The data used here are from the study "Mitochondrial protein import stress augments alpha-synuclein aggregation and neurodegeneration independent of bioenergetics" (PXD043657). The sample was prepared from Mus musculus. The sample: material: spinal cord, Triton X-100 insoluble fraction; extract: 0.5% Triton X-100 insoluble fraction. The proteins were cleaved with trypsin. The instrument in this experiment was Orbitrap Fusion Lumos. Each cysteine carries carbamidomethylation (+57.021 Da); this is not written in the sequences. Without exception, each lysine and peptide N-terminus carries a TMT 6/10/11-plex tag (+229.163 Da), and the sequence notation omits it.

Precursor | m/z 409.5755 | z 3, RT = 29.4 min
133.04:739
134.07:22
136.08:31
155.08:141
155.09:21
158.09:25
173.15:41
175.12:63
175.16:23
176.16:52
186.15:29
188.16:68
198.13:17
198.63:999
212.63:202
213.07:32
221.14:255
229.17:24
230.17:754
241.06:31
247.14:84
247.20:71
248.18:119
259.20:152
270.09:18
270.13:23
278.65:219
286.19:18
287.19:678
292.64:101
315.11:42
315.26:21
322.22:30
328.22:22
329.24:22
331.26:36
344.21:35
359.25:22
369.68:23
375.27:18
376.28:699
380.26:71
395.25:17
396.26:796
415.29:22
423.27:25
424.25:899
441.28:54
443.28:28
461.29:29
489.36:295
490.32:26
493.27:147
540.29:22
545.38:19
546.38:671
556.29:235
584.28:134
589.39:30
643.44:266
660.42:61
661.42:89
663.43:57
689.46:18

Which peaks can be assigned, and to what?
376.28 -> y_1, 489.36 -> y_2, 546.38 -> y_3, 643.44 -> y_4, 322.22 -> y_4^2, 287.19 -> b_1, 424.25 -> b_2, 212.63 -> b_2^2, 584.28 -> b_3, 292.64 -> b_3^2, 369.68 -> b_5^2, 359.25 -> y_1-NH3, 259.20 -> a_1, 396.26 -> a_2, 556.29 -> a_3, 155.08 -> int(PG), 315.11 -> int(CPG), 133.04 -> imm(C(cam)), 230.17 -> tag ion

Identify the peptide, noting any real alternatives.
GHCPGLK
How sure: 0.98